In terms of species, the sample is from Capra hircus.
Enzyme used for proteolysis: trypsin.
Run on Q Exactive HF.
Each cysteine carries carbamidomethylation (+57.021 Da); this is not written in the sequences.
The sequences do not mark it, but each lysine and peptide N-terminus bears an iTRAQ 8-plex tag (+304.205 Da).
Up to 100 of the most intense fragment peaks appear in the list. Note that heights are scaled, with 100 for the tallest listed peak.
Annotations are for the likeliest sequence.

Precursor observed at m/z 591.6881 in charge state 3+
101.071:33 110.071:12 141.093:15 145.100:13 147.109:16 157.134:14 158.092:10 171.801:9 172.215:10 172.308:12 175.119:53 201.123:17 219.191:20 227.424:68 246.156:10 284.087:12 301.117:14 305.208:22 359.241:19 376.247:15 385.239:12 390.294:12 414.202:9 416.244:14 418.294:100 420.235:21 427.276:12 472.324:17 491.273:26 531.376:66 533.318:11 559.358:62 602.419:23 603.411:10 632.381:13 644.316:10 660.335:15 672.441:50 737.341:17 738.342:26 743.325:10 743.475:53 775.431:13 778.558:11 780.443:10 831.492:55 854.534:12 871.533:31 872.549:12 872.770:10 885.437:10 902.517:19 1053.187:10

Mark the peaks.
y1 +R (175.119); y2 +A (246.156); y3 +L (359.241); y4 +L (472.324); y5 +S (559.358); y6 +L (672.441); y7 +A (743.475); y8 +Q (871.533); b1 +L (418.294); b2 +L (531.376); b3 +A (602.419); b5 +ND (831.492); b6 +A (902.517); y1-NH3 (158.092); internal LS (201.123); internal AND (301.117); immonium Q (101.071)

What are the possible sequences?
LLANDAQALSLLAR
How sure: 0.99

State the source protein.
Lipase maturation factor (A0A8C2PM46), residues 912 to 925; it is shared, with other genes numbering 5.

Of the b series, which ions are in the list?
b1, b2, b3, b5 and b6.

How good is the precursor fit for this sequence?
The deviation from the calculated m/z of 591.6894 is -2.2 ppm.

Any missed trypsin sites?
None present.